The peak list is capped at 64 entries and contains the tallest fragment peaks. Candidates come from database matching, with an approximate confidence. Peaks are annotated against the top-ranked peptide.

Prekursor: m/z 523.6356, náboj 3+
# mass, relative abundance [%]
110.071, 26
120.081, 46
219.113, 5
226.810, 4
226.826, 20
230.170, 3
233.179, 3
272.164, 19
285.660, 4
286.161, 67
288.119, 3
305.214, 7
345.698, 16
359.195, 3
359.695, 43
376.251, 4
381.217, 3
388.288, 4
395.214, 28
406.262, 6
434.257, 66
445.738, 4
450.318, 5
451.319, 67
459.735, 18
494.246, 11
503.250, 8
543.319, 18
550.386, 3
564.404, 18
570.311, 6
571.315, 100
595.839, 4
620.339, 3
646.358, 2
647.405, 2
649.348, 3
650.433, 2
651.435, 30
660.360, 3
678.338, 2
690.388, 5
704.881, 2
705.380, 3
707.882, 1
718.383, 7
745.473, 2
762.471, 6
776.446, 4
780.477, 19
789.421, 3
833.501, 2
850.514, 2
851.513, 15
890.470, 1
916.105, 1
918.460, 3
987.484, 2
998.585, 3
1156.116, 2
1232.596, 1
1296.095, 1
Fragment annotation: 451.319 [y1], 564.404 [y2], 651.435 [y3], 780.477 [y4], 851.513 [y5], 998.585 [y6], 434.257 [b1], 571.315 [b2], 286.161 [b2++], 718.383 [b3], 359.695 [b3++], 789.421 [b4], 395.214 [b4++], 918.460 [b5], 459.735 [b5++], 503.250 [b6++], 762.471 [y4-H2O], 833.501 [y5-H2O], 987.484 [b6-H2O], 494.246 [b6-H2O++], 406.262 [a1], 543.319 [a2], 690.388 [a3], 890.470 [a5], 219.113 [int(FA)], 288.119 [int(AES)], 110.071 [Imm-H], 120.081 [Imm-F], 305.214 [intact tag]
Likeliest peptide: [TMTpro]-EHFAESLK[TMTpro], 99%
PTMs: a TMTpro tag on the N-terminus and a TMTpro tag on K8 | Chemical formula: C59[13C]14H115N13[15N]4O20 | Monoisotopic mass: 1567.8855 Da | Intensity explained: 82% | Backbone bonds with an ion: 7 of 7 | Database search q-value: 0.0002 | Protein: diguanylate cyclase (Bd3766, Q6MGZ9) | Position in protein: 248-255 | Neutral mass: 1567.885 Da | Order not shown by the fragments: none

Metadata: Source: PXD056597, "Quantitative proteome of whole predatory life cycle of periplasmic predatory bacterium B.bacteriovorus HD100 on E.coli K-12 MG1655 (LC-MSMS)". This sample is of Bdellovibrio bacteriovorus HD100 origin. Sample details: strain: HD100 and K-12 MG1655; material: cell pellet; genotype: wild type; medium: Ca/HEPES buffer. Peptides were produced with trypsin as the protease. Spectrometer: Orbitrap Fusion Lumos.